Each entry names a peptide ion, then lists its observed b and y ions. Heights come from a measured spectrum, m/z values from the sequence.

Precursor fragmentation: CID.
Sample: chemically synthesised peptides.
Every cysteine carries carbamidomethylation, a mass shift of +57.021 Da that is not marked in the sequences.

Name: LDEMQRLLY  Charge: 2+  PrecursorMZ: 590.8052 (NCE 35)
• 182.08(12) = y1+
• 229.12(8) = b2+
• 295.17(15) = y2+
• 358.16(5) = b3+
• 387.18(3) = b6++
• 408.25(3) = y3+
• 443.73(40) = b7++
• 476.75(2) = y7++
• 489.20(5) = b4+
• 500.27(100) = b8++
• 534.26(1) = y8++
• 564.35(12) = y4+
• 617.26(4) = b5+
• 692.41(12) = y5+
• 773.36(12) = b6+
• 823.45(6) = y6+
• 886.45(48) = b7+
• 952.49(7) = y7+
• 999.53(48) = b8+
• 1067.52(2) = y8+

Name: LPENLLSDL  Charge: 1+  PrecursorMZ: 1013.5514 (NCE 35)
• 340.19(2) = b3+
• 447.24(1) = y4+
• 454.23(24) = b4+
• 560.33(1) = y5+
• 567.31(41) = b5+
• 674.37(4) = y6+
• 680.40(41) = b6+
• 767.43(11) = b7+
• 803.41(1) = y7+
• 882.46(100) = b8+
• 900.47(30) = y8+

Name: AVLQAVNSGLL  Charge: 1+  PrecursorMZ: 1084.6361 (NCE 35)
• 389.24(1) = y4+
• 412.26(6) = b4+
• 483.29(7) = b5+
• 503.28(4) = y5+
• 582.36(22) = b6+
• 602.35(4) = y6+
• 673.39(11) = y7+
• 696.40(6) = b7+
• 783.44(18) = b8+
• 801.45(4) = y8+
• 840.46(16) = b9+
• 914.53(10) = y9+
• 953.54(100) = b10+

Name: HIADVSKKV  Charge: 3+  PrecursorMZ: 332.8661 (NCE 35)
• 118.09(1) = y1+
• 231.16(6) = y4++
• 246.18(4) = y2+
• 251.15(13) = b2+
• 280.69(100) = y5++
• 312.16(1) = b6++
• 322.19(2) = b3+
• 374.28(15) = y3+
• 430.27(8) = y8++
• 437.21(60) = b4+
• 440.26(9) = b8++
• 461.31(24) = y4+
• 536.28(4) = b5+